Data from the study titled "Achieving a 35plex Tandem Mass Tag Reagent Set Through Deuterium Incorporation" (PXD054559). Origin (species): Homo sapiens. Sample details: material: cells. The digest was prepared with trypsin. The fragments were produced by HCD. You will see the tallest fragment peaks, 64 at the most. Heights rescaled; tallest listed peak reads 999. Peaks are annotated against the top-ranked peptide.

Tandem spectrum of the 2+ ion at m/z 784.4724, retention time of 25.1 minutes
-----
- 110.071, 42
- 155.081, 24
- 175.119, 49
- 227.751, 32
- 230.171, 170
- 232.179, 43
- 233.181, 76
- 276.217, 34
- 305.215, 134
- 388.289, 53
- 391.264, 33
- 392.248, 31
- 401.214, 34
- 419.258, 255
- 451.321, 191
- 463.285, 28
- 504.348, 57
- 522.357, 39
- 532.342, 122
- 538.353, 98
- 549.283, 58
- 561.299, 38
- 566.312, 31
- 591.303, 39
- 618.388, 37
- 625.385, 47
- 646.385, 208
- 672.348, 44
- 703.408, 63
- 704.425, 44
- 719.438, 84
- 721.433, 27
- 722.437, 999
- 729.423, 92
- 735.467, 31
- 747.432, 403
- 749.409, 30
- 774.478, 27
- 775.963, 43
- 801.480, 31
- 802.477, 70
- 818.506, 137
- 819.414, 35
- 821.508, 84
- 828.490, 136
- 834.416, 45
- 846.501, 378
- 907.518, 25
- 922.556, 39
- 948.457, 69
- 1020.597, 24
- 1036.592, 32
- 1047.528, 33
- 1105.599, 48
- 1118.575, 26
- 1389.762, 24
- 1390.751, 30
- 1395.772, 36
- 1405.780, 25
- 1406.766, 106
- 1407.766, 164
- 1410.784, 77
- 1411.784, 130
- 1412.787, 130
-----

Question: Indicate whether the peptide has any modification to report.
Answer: Yes, it bears a TMTpro tag on the N-terminus and a TMTpro tag on K9.

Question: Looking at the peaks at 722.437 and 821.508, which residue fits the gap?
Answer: A residue mass of 99.068, that of valine (V), matches the observed gap of 99.071.

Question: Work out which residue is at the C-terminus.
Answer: K, lysine.

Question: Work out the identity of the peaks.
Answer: y1 at 451.321, y2 at 538.353, y3 at 625.385, y4 at 722.437, y5 at 821.508, y6 at 922.556, y7 at 1036.592, b1 at 419.258, b2 at 532.342, b3 at 646.385, b4 at 747.432, b5 at 846.501, y4-H2O at 704.425, b4-H2O at 729.423, b5-H2O at 828.490, a1 at 391.264, a2 at 504.348, a3 at 618.388, a4 at 719.438, a5 at 818.506, precursor-NH3++ at 775.963, intact tag at 305.215

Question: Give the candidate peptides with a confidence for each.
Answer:
1. (tmtpro)-NLNTVPSSK(tmtpro), 0.99

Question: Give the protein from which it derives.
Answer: VWFA and cache domain-containing protein 1 (CACHD1, Q5VU97), residues 618 to 626.

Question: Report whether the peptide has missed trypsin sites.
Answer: Zero.